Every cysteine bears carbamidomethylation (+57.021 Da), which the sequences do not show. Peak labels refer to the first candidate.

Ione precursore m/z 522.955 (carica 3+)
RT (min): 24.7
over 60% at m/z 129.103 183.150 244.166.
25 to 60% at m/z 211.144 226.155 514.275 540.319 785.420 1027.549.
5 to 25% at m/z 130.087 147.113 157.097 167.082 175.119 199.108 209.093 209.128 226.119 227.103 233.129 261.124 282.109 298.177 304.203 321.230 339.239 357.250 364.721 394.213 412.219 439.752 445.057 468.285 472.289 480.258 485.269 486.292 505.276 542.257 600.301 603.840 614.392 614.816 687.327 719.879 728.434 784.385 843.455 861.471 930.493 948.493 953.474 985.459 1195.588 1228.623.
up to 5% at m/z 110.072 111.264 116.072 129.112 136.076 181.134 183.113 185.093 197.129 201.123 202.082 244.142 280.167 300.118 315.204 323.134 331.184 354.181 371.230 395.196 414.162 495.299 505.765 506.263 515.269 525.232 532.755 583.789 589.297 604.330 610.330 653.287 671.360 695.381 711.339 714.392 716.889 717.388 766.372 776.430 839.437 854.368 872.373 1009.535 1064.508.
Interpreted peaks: 147.113 (y1 +K); 244.166 (y2 +P); 357.250 (y3 +L); 486.292 (y4 +E); 614.392 (y5 +K); 728.434 (y6 +N); 364.721 (y6++); 843.455 (y7 +D); 930.493 (y8 +S); 1027.549 (y9 +P); 514.275 (y9++); 1228.623 (y11 +SN); 614.816 (y11++); 671.360 (y12++ +I); 719.879 (y13++ +P); 480.258 (y13+++); 226.155 (b2 +KP); 339.239 (b3 +I); 540.319 (b5 +SN); 839.437 (b8 +PSD); 953.474 (b9 +N); 129.103 (y1-H2O); 130.087 (y1-NH3); 468.285 (y4-H2O); 1009.535 (y9-H2O); 505.276 (y9-H2O++); 505.765 (y9-NH3++); 209.128 (b2-NH3); 321.230 (b3-H2O); 157.097 (internal PS-CO); 167.082 (internal PS-H2O); 183.113 (internal IS-H2O); 183.150 (internal PI-CO); 185.093 (internal PS); 201.123 (internal IS); 202.082 (internal SN); 211.144 (internal PI); 280.167 (internal PIS-H2O); 282.109 (internal PSD-H2O); 298.177 (internal PIS); 300.118 (internal PSD); 371.230 (internal KEL); 412.219 (internal PISN); 414.162 (internal NPSD); 542.257 (internal PSDNK); 506.263 (y9-NH3++ isotope)
Candidate: KPISNPSDNKELPK
P(correct): 99%
PTMs: none
Formula: C68H115N19O23
Bond coverage: 12 of 13
From protein: Trans-Golgi network integral membrane protein 2 (TGOLN2, O43493)
Protein positions: 264-277

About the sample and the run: The biological material was derived from Homo sapiens. The method of fragmentation was HCD.